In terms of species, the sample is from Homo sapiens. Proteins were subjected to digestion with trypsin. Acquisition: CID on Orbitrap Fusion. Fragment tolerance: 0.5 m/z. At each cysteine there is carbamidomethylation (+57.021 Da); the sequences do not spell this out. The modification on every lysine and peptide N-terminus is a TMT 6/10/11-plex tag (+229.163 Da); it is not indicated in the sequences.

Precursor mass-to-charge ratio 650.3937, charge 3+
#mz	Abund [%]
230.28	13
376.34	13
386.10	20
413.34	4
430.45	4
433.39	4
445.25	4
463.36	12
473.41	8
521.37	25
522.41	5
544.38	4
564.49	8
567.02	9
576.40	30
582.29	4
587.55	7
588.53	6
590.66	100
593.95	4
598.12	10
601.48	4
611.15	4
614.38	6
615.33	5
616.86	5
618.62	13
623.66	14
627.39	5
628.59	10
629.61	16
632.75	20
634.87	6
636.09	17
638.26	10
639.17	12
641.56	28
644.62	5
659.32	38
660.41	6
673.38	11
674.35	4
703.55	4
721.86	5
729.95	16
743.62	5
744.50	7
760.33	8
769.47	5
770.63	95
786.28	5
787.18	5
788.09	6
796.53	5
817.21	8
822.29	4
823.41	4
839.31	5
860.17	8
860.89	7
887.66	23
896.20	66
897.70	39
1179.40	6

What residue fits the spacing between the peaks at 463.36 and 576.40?
Taking the difference yields 113.04, in agreement with leucine or isoleucine (L/I), residue mass 113.08.

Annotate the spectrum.
376.34 y1 | 386.10 y5²⁺ | 430.45 b2 | 445.25 y2-H2O | 463.36 y2 | 544.38 b3 | 564.49 y6²⁺ | 576.40 y3 | 590.66 b6²⁺ | 639.17 b7²⁺ | 659.32 b4 | 660.41 b4 M+1 | 673.38 y4 | 674.35 y4 M+1 | 703.55 y8²⁺ | 770.63 y5 | 817.21 y10²⁺

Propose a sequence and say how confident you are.
SLNDYKPPISK (prob. 99%)

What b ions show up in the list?
b2, b3, b4, b6 and b7.

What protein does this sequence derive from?
SR-related and CTD-associated factor 8 (SCAF8, Q9UPN6), residues 13 to 23.

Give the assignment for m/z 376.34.
That's y1 at m/z 376.34, in other words the last residue (K), charge 1+.

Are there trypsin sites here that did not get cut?
Missed cleavages: none.